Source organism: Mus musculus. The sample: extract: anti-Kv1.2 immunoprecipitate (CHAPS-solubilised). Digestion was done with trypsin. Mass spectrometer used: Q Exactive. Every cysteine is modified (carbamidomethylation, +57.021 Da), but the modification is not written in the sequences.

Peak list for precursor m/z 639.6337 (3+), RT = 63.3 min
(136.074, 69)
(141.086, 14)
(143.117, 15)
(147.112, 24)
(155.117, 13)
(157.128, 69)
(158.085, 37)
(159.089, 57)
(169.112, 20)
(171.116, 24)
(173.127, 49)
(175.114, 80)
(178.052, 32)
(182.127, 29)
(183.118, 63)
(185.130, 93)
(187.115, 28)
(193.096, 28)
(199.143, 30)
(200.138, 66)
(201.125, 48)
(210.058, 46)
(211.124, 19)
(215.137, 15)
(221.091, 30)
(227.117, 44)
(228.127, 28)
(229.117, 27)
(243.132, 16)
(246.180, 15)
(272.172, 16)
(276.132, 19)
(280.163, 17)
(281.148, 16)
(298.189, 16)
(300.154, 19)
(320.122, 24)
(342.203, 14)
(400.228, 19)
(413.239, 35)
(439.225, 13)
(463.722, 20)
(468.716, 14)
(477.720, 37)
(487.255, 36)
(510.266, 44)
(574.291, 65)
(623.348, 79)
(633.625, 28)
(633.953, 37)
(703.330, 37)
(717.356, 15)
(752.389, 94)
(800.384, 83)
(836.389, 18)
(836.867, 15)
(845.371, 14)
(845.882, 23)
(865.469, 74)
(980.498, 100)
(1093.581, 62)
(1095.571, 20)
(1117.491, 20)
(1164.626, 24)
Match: QVWLLFEYPESSGPAR and a calcium ion in place of two protons (+37.947 Da), position not fixed by the fragments [0.40]
Neutral mass: 1915.879 Da
Fragment matches: 175.114 = y1, 400.228 = y4, 487.255 = y5, 574.291 = y6, 703.330 = y7, 800.384 = y8, 845.371 = y14^2+, 1117.491 = b8, 836.867 = y14-NH3^2+, 510.266 = b4-NH3, 623.348 = b5-NH3, 200.138 = a2, 633.625 = prec-H2O^3+, 633.953 = prec-NH3^3+, 136.074 = immonium Y, 159.089 = immonium W